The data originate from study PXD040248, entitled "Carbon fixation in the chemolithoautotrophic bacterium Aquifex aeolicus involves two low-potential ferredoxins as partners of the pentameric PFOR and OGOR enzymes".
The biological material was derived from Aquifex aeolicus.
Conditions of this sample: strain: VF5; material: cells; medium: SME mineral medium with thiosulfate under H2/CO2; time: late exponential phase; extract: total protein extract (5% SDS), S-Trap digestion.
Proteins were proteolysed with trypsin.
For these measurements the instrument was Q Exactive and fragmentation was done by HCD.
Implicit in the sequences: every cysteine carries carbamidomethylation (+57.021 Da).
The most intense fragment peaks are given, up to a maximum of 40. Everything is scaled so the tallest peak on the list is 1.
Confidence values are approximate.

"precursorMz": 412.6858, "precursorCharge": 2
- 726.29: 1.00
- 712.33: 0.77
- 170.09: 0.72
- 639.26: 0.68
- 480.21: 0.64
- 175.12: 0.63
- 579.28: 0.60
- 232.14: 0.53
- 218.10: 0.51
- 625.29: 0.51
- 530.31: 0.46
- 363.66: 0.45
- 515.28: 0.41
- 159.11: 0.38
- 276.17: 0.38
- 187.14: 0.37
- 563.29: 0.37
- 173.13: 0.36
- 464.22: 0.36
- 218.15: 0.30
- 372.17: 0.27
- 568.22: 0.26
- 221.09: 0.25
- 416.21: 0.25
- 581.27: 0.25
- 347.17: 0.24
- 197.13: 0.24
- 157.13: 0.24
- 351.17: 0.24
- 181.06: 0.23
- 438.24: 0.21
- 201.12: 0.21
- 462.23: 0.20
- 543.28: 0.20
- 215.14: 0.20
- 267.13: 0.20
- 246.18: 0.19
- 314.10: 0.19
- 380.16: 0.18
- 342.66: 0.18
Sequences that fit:
- NMVDM(+15.99)AK (0.85)
- NM(+15.99)VDMAK (0.10)
The doubt is over which residue is modified.
Mods: oxidation on M5 | Formula: C32H57N9O12S2 | Theoretical neutral mass: 823.3568 Da | Precursor error: +0.3 ppm | Intensity explained: 20% | Backbone bonds with an ion: 3 of 6 | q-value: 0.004 | Source protein: 5-methyltetrahydropteroyltriglutamate--homocysteine methyltransferase (metE, O67606) | Protein positions: 745-751 | Species: Aquifex aeolicus | Measured neutral mass: 823.357 Da | Order taken from the database: N1-M2, D4-M5, A6-K7
Marked peaks under the best match:
- 726.29: 1.00 ?
- 712.33: 0.77 ?
- 170.09: 0.72 ?
- 639.26: 0.68 ?
- 480.21: 0.64 y4
- 175.12: 0.63 ?
- 579.28: 0.60 y5
- 232.14: 0.53 ?
- 218.10: 0.51 a2
- 625.29: 0.51 ?
- 530.31: 0.46 ?
- 363.66: 0.45 ?
- 515.28: 0.41 y5-CH4SO
- 159.11: 0.38 ?
- 276.17: 0.38 ?
- 187.14: 0.37 ?
- 563.29: 0.37 ?
- 173.13: 0.36 ?
- 464.22: 0.36 ?
- 218.15: 0.30 y2
- 372.17: 0.27 ?
- 568.22: 0.26 ?
- 221.09: 0.25 ?
- 416.21: 0.25 y4-CH4SO
- 581.27: 0.25 ?
- 347.17: 0.24 ?
- 197.13: 0.24 ?
- 157.13: 0.24 ?
- 351.17: 0.24 ?
- 181.06: 0.23 ?
- 438.24: 0.21 ?
- 201.12: 0.21 y2-NH3
- 462.23: 0.20 ?
- 543.28: 0.20 ?
- 215.14: 0.20 ?
- 267.13: 0.20 ?
- 246.18: 0.19 ?
- 314.10: 0.19 ?
- 380.16: 0.18 ?
- 342.66: 0.18 ?